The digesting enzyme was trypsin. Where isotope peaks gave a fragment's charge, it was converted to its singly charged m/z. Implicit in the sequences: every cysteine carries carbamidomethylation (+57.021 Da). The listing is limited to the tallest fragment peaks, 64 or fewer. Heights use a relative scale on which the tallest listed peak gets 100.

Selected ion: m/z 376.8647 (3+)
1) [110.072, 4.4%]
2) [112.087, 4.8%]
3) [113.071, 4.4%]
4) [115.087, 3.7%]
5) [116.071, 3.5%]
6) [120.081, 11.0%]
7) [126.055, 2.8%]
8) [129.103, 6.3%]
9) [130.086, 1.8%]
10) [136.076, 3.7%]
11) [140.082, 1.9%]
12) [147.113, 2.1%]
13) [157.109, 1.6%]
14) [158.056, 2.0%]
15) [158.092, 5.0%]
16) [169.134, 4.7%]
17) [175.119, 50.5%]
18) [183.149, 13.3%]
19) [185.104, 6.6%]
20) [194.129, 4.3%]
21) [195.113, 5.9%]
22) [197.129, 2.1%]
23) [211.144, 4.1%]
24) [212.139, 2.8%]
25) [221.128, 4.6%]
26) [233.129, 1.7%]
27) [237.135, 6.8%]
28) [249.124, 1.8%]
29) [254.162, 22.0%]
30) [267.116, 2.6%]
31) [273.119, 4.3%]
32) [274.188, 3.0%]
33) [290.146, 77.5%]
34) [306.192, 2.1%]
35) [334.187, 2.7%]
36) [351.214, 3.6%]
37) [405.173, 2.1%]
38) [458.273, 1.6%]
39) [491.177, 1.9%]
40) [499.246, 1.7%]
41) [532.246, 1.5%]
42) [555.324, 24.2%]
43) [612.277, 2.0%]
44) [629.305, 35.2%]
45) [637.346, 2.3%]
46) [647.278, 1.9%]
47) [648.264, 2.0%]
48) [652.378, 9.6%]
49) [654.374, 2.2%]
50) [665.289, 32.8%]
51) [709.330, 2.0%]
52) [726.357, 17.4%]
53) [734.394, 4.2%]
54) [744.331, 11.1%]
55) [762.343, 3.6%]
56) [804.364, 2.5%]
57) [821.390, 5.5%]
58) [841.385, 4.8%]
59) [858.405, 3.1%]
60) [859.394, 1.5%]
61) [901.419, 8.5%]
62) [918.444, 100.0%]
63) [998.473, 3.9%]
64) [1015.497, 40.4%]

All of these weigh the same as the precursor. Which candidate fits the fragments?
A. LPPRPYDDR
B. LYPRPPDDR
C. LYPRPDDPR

Choice A, LPPRPYDDR.

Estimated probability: 99%
Fragment annotation: y1 +R 175.119, y2 +D 290.146, y3 +D 405.173, y5 +PY 665.289, y6 +R 821.390, y7 +P 918.444, y8 +P 1015.497, b2 +LP 211.144, y1-H2O 157.109, y1-NH3 158.092, y2-NH3 273.119, y5-H2O 647.278, y5-NH3 648.264, y6-NH3 804.364, y7-NH3 901.419, y8-NH3 998.473, y8-H2O(2+) 499.246, a2 183.149, int PP 195.113, int PR 254.162, int PPR 351.214, int PYDD 491.177, int PRPYD 629.305, int PPRPYD 726.357, int PRPYDD 744.331, Imm-R-NH3 112.087, Imm-Y 136.076